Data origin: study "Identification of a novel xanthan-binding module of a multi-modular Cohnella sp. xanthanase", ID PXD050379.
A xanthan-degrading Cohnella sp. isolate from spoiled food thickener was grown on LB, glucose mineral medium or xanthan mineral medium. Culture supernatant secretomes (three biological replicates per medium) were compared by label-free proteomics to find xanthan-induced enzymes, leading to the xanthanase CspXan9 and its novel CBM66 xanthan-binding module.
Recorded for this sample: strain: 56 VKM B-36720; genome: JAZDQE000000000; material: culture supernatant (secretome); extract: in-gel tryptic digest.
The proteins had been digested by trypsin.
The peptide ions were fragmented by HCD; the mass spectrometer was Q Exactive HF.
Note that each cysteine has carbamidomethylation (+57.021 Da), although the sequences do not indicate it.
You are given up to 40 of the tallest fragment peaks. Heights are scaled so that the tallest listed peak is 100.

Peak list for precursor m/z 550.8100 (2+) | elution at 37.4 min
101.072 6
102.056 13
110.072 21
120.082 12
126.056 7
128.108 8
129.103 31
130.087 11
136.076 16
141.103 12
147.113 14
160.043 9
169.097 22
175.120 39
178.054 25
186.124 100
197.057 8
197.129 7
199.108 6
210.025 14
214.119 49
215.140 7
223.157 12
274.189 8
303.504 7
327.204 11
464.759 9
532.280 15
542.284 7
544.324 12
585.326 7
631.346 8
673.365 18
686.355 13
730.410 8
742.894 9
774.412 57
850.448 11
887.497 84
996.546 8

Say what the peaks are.
175.120 is y1, 544.324 is y4, 673.365 is y5, 774.412 is y6, 887.497 is y7, 214.119 is b2, 327.204 is b3, 186.124 is a2, 197.129 is LT-H2O internal, 215.140 is LT internal, 101.072 is immonium Q, 102.056 is immonium E

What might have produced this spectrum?
NVLTEQQIR
Chance of being right: 0.99

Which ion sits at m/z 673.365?
The annotation at m/z 673.365 is y5, which stands for the last 5 residues (EQQIR), charge 1+.

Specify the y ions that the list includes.
y1, y4, y5, y6 and y7.

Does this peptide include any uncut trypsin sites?
No site was missed.